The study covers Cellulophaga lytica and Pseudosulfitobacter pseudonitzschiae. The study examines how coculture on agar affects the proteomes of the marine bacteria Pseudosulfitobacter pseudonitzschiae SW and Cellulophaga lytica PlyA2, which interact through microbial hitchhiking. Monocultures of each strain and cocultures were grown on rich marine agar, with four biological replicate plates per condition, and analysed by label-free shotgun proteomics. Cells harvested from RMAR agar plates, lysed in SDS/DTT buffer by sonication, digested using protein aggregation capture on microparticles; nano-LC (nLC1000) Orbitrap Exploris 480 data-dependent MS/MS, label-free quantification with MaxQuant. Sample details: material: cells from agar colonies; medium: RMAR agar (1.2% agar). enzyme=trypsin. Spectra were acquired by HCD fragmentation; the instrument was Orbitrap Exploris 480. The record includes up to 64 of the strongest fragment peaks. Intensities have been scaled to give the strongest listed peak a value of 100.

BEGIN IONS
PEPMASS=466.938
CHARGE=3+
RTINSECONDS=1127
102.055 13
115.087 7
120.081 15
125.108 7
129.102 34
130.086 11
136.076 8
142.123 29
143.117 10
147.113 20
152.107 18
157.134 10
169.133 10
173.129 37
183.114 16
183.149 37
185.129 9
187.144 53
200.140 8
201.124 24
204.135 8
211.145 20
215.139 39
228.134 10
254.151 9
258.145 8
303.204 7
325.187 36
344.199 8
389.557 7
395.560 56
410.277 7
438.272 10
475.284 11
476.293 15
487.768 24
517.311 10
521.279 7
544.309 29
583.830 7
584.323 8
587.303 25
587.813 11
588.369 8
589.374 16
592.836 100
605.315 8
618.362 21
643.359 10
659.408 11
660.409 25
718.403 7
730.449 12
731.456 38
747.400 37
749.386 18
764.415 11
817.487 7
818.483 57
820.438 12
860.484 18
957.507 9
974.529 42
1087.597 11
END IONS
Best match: LTPLNIETNKQK
Est. probability: 99%
Intensity explained: 49%; Cleavages seen: 9 of 11; Source protein: Small ribosomal subunit protein bS18 (rpsR, F0RHN6); Residues: 19-30; Species: Cellulophaga lytica; Stretches of unproven order: N9-Q11
Annotation: 147.113: y1, 517.311: y4, 618.362: y5, 747.400: y6, 860.484: y7, 974.529: y8, 487.768: y8²⁺, 544.309: y9²⁺, 592.836: y10²⁺, 395.560: y10³⁺, 643.359: y11²⁺, 215.139: b2, 129.102: y1-H2O, 130.086: y1-NH3, 258.145: y2-NH3, 957.507: y8-NH3, 583.830: y10-H2O²⁺, 584.323: y10-NH3²⁺, 764.415: b7-NH3, 187.144: a2, 325.187: int. PLN, 438.272: int. PLNI, 102.055: imm. E